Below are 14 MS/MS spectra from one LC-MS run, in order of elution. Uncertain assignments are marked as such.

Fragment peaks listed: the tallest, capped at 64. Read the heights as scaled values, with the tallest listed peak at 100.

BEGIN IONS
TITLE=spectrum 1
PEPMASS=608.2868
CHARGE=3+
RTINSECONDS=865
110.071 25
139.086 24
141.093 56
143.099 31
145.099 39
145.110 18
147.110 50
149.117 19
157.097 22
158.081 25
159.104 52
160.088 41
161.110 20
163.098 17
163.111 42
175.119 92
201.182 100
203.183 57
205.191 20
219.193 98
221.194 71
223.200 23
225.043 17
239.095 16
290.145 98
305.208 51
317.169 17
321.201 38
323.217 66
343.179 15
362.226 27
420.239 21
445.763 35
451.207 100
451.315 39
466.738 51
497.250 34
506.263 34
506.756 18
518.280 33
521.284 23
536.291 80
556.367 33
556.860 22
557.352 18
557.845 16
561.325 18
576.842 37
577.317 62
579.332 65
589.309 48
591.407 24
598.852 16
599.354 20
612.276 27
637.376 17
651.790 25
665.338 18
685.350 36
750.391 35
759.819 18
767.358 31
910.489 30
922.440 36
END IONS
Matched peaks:
y1 175.119
y2 290.145
y8++ 451.207
y13++ 651.790
b2 521.284
b4 665.338
b7 922.440
b13++ 767.358
Peptide: [iTRAQ8plex]-TDSGAADAPGRDDDR [moderate, 70%]

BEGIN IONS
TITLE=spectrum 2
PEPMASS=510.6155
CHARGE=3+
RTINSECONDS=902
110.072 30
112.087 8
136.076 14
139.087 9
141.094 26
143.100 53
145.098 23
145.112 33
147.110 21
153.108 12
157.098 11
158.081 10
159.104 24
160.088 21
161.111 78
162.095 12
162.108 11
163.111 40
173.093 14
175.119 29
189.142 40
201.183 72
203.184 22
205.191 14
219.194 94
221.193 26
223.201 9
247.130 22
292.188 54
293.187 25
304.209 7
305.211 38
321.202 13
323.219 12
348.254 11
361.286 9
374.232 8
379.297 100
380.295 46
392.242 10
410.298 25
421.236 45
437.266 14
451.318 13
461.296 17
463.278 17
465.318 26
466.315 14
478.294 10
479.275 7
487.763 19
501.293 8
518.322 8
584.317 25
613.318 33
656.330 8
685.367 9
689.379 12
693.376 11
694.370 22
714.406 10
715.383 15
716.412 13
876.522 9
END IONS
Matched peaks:
y1 175.119
y5 584.317
y7++ 421.236
b1 392.242
b2 463.278
b4 689.379
immonium R-NH3 112.087
whole tag 305.211
Peptide: [iTRAQ8plex]-SAPETRPPQSR [low, 60%]

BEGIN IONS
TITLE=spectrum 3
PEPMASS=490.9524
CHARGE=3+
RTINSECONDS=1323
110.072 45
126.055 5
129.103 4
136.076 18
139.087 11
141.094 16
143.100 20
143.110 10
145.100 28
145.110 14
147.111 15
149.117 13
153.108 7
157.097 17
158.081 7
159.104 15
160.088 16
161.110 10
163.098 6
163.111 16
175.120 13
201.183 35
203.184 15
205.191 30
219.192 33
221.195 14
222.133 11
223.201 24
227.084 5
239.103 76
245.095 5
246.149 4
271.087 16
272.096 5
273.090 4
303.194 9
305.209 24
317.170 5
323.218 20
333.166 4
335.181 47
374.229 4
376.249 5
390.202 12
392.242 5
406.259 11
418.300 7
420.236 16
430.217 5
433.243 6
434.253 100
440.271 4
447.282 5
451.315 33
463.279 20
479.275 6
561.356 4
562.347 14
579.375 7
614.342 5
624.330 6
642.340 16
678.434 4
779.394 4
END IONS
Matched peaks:
y1 451.315
y2 579.375
b1 392.242
b2 479.275
b3 642.340
b4 779.394
b4++ 390.202
y2-NH3 562.347
b3-H2O 624.330
a3 614.342
immonium H 110.072
immonium Y 136.076
whole tag 305.209
Peptide: [iTRAQ8plex]-SSYHIQK[iTRAQ8plex] [high, 90%]
Taxon: Penaeus vannamei

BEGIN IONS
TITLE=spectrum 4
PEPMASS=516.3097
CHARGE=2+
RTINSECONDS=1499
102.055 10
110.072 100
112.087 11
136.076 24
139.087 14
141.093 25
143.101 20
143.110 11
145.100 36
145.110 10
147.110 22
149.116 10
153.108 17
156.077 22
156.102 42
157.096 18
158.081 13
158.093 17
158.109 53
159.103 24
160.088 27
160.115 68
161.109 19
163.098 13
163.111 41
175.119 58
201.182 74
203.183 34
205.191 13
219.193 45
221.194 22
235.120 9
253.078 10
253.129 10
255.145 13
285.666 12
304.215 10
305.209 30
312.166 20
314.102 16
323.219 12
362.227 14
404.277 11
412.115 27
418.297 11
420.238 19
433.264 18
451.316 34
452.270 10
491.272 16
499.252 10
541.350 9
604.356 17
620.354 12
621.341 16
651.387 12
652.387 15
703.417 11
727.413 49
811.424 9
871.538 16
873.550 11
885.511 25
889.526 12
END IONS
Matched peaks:
y1 175.119
y5 541.350
b1 362.227
b2 491.272
b3 604.356
b4 703.417
y1-NH3 158.093
y2-NH3 255.145
y3-NH3 312.166
y6-H2O 652.387
immonium E 102.055
immonium R-NH3 112.087
whole tag 305.209
Peptide: [iTRAQ8plex]-GELVGPR [low, 45%]

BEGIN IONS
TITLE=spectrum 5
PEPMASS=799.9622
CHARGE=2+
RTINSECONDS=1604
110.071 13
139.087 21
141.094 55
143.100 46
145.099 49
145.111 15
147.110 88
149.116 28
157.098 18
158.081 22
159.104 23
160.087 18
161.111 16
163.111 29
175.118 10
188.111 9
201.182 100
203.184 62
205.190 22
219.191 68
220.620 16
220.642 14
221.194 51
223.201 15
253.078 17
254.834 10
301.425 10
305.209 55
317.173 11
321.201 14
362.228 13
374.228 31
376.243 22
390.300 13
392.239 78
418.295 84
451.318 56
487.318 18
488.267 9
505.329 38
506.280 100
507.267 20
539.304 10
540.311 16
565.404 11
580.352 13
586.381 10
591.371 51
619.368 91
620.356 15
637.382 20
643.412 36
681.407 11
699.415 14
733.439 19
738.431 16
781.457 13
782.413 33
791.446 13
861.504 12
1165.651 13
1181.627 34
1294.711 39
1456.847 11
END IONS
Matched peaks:
y1 451.318
y2 580.352
y3 681.407
y4 738.431
y8 1181.627
b1 418.295
b2 505.329
b4 733.439
b5 861.504
b2-H2O 487.318
b3-H2O 586.381
a1 390.300
precursor-NH3++ 791.446
Peptide: [iTRAQ8plex]-ISVEQGTEK[iTRAQ8plex] [high, 95%]
Taxon: Penaeus vannamei

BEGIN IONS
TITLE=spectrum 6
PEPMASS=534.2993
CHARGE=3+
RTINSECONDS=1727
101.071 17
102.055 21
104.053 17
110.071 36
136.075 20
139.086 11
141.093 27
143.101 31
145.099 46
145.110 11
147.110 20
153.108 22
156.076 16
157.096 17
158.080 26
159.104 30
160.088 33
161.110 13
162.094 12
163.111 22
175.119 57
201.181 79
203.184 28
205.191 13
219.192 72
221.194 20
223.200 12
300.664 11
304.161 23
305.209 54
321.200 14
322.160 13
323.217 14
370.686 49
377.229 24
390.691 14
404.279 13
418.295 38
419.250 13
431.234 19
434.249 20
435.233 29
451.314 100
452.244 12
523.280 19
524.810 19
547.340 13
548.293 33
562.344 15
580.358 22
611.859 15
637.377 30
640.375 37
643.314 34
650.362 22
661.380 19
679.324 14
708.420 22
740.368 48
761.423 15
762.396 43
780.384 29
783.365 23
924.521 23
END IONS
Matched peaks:
y1 451.314
y2 580.358
y3 637.377
y4 708.420
b1 419.250
b2 548.293
b3 679.324
b4 780.384
y2-H2O 562.344
immonium E 102.055
immonium M 104.053
whole tag 305.209
Peptide: [iTRAQ8plex]-NEMTIAGEK[iTRAQ8plex] [very high, 98%]

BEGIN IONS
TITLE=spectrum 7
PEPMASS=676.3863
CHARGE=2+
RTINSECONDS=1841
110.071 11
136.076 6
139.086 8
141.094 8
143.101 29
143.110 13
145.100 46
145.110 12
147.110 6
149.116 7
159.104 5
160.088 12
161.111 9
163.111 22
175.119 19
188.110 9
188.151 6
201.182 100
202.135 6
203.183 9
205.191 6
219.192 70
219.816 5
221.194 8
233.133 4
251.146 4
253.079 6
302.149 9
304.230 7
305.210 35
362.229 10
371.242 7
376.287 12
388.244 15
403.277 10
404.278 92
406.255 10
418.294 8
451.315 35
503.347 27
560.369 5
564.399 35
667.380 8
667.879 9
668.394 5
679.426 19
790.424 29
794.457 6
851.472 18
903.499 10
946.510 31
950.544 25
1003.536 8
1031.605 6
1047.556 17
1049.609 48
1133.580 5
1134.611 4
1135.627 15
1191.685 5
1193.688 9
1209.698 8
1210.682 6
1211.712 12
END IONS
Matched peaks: none made
Peptide: none found

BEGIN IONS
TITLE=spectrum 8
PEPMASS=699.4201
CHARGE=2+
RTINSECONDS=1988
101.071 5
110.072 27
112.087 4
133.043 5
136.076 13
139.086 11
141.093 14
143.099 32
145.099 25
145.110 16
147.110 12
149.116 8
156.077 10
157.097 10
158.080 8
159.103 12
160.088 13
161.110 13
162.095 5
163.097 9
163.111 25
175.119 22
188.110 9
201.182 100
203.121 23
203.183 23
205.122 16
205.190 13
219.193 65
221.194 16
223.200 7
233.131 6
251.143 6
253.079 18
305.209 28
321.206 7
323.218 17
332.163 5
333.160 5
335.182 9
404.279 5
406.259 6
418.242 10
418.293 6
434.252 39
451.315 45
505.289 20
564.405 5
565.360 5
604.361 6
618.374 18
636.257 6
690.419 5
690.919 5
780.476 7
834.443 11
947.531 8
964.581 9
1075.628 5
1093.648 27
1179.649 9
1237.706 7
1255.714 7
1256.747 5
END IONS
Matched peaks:
y1 451.315
y2 564.405
y4 780.476
y6 964.581
b1 434.252
b2 505.289
b3 618.374
b5 834.443
b6 947.531
a1 406.259
precursor-H2O++ 690.419
precursor-NH3++ 690.919
whole tag 305.209
Peptide: [iTRAQ8plex]-EAISELK[iTRAQ8plex] [moderate, 65%]

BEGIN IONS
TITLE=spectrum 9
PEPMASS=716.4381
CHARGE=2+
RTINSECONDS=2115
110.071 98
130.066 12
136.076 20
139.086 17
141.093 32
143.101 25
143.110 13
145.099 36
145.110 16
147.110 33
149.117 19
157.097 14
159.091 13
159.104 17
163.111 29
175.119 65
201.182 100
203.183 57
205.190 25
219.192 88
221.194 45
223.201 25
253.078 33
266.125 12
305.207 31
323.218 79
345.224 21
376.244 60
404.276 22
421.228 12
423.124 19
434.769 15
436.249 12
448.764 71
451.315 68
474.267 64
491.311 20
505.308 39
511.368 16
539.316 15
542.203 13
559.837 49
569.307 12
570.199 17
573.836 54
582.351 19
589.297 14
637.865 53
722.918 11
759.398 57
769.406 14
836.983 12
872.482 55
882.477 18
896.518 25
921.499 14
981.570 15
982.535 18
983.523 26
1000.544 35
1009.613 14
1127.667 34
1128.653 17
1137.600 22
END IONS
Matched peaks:
y1 451.315
b1 376.244
b2 539.316
b4 769.406
b5 882.477
b6 981.570
immonium Y 136.076
Peptide: [iTRAQ8plex]-AYTELVK[iTRAQ8plex] [low, 60%]

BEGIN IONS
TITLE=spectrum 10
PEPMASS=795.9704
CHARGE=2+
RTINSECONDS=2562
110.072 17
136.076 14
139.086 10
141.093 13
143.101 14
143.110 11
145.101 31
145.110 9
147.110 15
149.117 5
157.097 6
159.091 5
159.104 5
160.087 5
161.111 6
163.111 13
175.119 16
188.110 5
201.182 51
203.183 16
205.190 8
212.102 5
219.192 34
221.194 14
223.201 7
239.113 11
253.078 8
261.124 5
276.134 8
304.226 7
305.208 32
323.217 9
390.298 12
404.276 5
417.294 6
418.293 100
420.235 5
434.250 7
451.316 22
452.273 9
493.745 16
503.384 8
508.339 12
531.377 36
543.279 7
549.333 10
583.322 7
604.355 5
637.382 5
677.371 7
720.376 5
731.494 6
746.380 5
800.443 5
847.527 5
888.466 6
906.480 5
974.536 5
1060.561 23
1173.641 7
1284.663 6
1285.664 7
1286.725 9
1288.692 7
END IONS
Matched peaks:
y1 451.316
y2 508.339
y3 637.382
y4 800.443
y6 1060.561
y7 1173.641
b1 418.293
b2 531.377
a1 390.298
a2 503.384
immonium Y 136.076
Peptide: [iTRAQ8plex]-LLPYYEGK[iTRAQ8plex] [high, 85%]
Taxon: Penaeus vannamei

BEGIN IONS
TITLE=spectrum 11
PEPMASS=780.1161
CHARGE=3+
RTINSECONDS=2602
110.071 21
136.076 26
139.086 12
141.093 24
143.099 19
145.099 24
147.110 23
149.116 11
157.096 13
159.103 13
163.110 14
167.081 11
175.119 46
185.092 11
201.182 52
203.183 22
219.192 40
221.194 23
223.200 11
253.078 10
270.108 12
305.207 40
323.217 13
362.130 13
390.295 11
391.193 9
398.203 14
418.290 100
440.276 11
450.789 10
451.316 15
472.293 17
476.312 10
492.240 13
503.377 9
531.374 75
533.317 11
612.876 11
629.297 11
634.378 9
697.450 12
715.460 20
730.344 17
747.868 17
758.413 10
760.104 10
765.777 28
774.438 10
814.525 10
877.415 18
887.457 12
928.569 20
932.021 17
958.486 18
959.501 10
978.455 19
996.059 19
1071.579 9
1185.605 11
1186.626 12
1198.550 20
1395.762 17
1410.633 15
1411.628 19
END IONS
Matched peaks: none made
Peptide: no reliable match

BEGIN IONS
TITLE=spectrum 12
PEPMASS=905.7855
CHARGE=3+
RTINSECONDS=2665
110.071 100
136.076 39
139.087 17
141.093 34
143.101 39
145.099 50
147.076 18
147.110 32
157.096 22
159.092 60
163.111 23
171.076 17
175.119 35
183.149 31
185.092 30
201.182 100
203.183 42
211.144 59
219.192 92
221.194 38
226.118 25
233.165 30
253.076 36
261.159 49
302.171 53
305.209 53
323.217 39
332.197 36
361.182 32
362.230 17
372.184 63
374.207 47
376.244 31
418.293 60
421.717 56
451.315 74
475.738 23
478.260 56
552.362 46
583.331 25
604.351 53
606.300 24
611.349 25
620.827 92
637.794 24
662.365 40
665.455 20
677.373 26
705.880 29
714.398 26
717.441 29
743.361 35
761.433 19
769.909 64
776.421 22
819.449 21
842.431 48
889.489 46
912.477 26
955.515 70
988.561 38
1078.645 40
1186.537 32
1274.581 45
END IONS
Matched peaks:
y1 451.315
y2 611.349
y7 1274.581
y7++ 637.794
b3 606.300
b4 743.361
b4++ 372.184
b5 842.431
b5++ 421.717
b6 955.515
b6++ 478.260
b8++ 583.331
internal PLY 374.207
immonium H 110.071
immonium Y 136.076
Peptide: [iTRAQ8plex]-EGDHVIPLYIPQC[Carbamidomethyl]YDC[Carbamidomethyl]K[iTRAQ8plex] [moderate, 75%]
Further peaks fit a co-eluting peptide: [iTRAQ8plex]-IEDVQVHDLGQVGEVQITK[iTRAQ8plex] [z=3] - y2 552.362, b3 662.365, b4 761.433, b5 889.489, b6 988.561, y7 1078.645

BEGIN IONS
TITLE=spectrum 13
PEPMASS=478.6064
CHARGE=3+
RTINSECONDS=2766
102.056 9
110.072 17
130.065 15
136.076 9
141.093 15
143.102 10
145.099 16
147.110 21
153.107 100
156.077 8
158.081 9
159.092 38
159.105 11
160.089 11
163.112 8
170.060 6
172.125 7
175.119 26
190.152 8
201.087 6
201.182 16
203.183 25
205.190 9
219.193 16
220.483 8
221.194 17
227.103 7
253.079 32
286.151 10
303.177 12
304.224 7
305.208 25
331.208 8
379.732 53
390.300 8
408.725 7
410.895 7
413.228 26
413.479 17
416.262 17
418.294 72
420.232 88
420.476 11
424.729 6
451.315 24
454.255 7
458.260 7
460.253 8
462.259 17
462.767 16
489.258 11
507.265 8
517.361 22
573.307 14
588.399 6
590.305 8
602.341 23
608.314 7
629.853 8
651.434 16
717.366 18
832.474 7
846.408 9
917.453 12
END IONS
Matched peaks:
y1 175.119
y2 303.177
y3 416.262
y4 602.341
y5 717.366
y6 846.408
y7 917.453
b1 418.294
b2 517.361
b3 588.399
b5 832.474
y2-NH3 286.151
a1 390.300
immonium E 102.056
immonium W 159.092
Peptide: [iTRAQ8plex]-LVAEDWIQR [very high, 99%]
Taxon: Penaeus vannamei

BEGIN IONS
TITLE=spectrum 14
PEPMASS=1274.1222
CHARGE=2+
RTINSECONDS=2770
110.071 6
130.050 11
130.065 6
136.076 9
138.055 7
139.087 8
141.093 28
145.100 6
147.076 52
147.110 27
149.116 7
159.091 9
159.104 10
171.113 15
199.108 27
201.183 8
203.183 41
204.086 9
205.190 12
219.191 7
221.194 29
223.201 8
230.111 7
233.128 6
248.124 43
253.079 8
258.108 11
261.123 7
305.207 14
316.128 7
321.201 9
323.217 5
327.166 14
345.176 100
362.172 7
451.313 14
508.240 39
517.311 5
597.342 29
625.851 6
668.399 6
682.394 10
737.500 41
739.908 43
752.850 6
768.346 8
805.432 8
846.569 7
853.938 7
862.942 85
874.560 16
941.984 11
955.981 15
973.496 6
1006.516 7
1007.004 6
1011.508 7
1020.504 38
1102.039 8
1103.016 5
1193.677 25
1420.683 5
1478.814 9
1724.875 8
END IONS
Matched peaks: none made
Peptide: no reliable match

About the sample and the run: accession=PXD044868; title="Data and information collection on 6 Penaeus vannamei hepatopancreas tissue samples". The analysed material came from Penaeus vannamei. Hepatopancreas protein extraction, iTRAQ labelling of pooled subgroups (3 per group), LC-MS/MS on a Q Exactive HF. Conditions of this sample: material: hepatopancreas; treatment: white spot syndrome virus infection; time: 12 h post infection. enzyme=trypsin. The mass spectrometer was Q Exactive HF.